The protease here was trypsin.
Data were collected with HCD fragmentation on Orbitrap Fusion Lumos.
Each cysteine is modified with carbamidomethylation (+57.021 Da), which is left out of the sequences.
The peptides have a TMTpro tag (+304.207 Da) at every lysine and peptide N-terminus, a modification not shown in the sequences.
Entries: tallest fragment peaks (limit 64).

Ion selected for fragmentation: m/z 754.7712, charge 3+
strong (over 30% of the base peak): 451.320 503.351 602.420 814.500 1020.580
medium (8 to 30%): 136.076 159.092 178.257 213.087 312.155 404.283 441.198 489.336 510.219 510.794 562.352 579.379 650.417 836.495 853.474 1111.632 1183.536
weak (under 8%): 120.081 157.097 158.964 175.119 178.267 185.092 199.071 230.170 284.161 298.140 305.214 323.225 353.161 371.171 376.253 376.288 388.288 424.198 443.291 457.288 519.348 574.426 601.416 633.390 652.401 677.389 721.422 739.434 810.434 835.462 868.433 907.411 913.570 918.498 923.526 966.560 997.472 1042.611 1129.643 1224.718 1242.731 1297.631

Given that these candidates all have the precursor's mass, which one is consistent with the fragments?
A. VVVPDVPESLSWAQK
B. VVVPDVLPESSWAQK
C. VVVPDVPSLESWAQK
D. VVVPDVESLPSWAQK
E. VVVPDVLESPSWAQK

Choice D (VVVPDVESLPSWAQK). Ion types: b and y; matched: 10 for A, 10 for B, 10 for C, 15 for D and 13 for E.

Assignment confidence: high
Ions assigned:
451.32,y1 +K
579.38,y2 +Q
650.42,y3 +A
836.50,y4 +W
923.53,y5 +S
1020.58,y6 +P
510.79,y6^2
404.28,b1 +V
503.35,b2 +V
602.42,b3 +V
814.50,b5 +PD
913.57,b6 +V
1042.61,b7 +E
1129.64,b8 +S
1242.73,b9 +L
562.35,y2-NH3
633.39,y3-NH3
1111.63,b8-H2O
1224.72,b9-H2O
376.29,a1
574.43,a3
157.10,int. PS-CO
185.09,int. PS
213.09,int. PD
312.16,int. VPD
353.16,int. PSW-H2O
371.17,int. PSW
441.20,int. PDVE
159.09,imm W
305.21,whole tag